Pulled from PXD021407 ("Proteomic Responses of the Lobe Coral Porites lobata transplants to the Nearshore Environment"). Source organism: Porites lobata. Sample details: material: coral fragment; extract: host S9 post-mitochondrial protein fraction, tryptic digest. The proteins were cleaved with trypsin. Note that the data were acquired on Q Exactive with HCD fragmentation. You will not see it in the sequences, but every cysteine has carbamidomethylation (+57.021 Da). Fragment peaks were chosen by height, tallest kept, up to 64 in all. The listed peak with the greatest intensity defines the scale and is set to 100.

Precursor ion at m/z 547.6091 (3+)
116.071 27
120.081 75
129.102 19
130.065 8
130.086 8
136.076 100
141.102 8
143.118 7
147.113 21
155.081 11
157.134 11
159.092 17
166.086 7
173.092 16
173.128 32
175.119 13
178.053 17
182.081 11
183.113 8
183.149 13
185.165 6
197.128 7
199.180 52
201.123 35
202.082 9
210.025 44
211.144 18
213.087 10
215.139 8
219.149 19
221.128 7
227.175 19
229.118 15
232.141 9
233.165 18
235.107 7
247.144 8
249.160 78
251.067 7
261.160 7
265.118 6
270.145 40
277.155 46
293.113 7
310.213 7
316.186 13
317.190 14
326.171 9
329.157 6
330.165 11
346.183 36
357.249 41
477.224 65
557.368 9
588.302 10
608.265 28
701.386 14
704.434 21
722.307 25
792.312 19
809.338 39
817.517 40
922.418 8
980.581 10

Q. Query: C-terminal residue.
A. Arginine, i.e. R.

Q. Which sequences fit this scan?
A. LLTVEYLSNMMNGR, probability 0.99

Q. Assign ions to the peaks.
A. [(136.076, "Y immonium"), (175.119, "y1"), (199.180, "a2"), (227.175, "b2"), (232.141, "y2"), (310.213, "b3-H2O"), (329.157, "y3-NH3"), (330.165, "int. TVE"), (346.183, "y3"), (477.224, "y4"), (608.265, "y5"), (701.386, "b6-H2O"), (722.307, "y6"), (792.312, "y7-NH3"), (809.338, "y7"), (922.418, "y8")]

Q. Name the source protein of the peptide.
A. Bleomycin hydrolase (PLOB_00027761, A0ABN8NS19), residues 280 to 293.